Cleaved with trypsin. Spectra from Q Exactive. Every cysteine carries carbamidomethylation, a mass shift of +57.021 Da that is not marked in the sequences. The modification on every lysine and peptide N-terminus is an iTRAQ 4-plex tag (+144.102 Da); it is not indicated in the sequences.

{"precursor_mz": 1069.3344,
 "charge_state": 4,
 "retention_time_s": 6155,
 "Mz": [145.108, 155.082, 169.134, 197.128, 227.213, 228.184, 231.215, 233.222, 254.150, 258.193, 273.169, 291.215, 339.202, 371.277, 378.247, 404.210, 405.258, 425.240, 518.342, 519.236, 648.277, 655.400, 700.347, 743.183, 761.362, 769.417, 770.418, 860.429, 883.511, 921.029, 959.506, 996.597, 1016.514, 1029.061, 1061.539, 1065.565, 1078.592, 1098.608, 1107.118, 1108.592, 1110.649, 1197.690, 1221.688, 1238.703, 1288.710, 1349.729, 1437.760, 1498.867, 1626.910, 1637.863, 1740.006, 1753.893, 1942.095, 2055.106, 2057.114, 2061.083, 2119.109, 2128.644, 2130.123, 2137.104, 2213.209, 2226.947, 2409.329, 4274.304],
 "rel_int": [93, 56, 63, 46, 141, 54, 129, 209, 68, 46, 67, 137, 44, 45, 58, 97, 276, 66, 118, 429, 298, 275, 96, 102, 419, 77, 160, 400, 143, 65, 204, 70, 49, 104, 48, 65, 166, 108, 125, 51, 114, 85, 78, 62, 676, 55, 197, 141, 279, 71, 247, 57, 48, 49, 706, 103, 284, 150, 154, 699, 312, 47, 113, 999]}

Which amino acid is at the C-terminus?
It is lysine (K).

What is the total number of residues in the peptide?
36 amino acid residues.

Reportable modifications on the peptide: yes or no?
Yes, as follows: deamidation on N32.

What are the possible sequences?
* GAMDELVVGKPIQLTTDVGPVIDAEAQQNLLN(+0.98)HINK	confident

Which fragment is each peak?
prec	4274.304
b17	2057.114
b10	1288.710
b4	519.236
b6	761.362
b7	860.429
b19	2213.209
b5	648.277
y18	2119.109
b13	1626.910
y2	405.258
y4	655.400
b14	1740.006
b8	959.506
b18 2+	1078.592
y5	770.418
y6	883.511
b12	1498.867
y1	291.215
b19 2+	1107.118
y3	518.342
y8	1110.649
b21	2409.329
b19-NH3 2+	1098.608
b17 2+	1029.061
b3	404.210
cleaved tag	145.108
y9-NH3	1221.688
y13	1637.863
y7	996.597
internal-VGP	254.150
b2	273.169
internal-PVID	425.240
b15 2+	921.029
internal-PV-CO	169.134
y9	1238.703
internal-GP	155.082
y10-NH3	1349.729
b9	1016.514
b16	1942.095
internal-PV	197.128
internal-PIQ	339.202